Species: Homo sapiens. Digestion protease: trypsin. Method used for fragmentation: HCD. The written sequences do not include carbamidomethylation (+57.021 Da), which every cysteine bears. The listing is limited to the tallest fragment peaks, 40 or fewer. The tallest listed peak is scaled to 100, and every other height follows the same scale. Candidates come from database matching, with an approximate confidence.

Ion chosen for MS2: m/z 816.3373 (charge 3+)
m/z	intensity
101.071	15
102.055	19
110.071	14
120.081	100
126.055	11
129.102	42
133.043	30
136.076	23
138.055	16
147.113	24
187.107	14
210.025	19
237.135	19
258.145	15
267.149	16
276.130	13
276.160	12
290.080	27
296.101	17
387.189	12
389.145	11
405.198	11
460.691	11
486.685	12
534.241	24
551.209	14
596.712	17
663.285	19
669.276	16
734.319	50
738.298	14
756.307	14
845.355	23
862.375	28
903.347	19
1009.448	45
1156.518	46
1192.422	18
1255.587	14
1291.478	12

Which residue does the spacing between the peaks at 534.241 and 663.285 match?
They sit 129.044 apart, and that matches glutamate (E) (residue mass 129.043).

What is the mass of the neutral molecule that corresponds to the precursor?
Evaluating 3 × (m/z − 1.00728) gives 2445.990 Da.

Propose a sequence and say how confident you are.
VHGNTCSM(+15.99)CEVFFQAEEEEK - 99%

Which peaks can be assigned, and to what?
immonium Q: 101.071
immonium E: 102.055
immonium H: 110.071
immonium F: 120.081
y1-H2O: 129.102
immonium C(cam): 133.043
y1: 147.113
b2: 237.135
y2-H2O: 258.145
CE internal: 290.080
y3-H2O: 387.189
y3: 405.198
y4: 534.241
b10 2+: 596.712
y5: 663.285
b6: 669.276
y6: 734.319
b7-H2O: 738.298
b7: 756.307
y7-NH3: 845.355
y7: 862.375
b8: 903.347
y8: 1009.448
y9: 1156.518
b10: 1192.422
y10: 1255.587
b11: 1291.478

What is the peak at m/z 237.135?
Peak at m/z 237.135, assigned b2: the first 2 residues (VH), charge 1+.

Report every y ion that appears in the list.
y1, y3, y4, y5, y6, y7, y8, y9 and y10.

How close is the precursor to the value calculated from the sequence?
The m/z should be 816.3365 in theory, so the error is +1.0 ppm.

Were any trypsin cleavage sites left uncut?
None were missed.